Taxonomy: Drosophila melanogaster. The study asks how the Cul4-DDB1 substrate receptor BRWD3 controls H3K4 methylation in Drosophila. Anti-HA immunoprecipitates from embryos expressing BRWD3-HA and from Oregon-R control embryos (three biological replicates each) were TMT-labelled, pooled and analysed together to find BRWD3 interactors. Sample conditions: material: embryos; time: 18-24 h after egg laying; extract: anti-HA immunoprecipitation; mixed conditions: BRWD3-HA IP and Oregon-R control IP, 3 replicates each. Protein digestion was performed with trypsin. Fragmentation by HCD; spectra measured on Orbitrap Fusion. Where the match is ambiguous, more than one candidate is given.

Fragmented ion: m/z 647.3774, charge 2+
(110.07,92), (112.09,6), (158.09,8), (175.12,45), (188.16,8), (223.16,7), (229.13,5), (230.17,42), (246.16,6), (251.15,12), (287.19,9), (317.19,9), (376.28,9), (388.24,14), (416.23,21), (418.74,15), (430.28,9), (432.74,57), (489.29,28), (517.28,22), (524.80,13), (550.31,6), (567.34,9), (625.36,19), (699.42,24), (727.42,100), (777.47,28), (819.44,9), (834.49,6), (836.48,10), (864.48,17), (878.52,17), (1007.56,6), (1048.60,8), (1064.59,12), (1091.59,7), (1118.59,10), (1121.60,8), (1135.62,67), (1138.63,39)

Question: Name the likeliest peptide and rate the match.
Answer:
- [+229.1629]-GETPLHLAAR (99%)

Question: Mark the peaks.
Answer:
175.12: y1
246.16: y2
317.19: y3
430.28: y4
567.34: y5
777.47: y7
878.52: y8
1007.56: y9
287.19: b1
416.23: b2
517.28: b3
727.42: b5
864.48: b6
432.74: b6(2+)
489.29: b7(2+)
1048.60: b8
524.80: b8(2+)
158.09: y1-17
229.13: y2-17
550.31: y5-17
388.24: a2
699.42: a5
836.48: a6
223.16: int. LH-28
251.15: int. LH
110.07: immonium H
112.09: immonium R-17
230.17: tag ion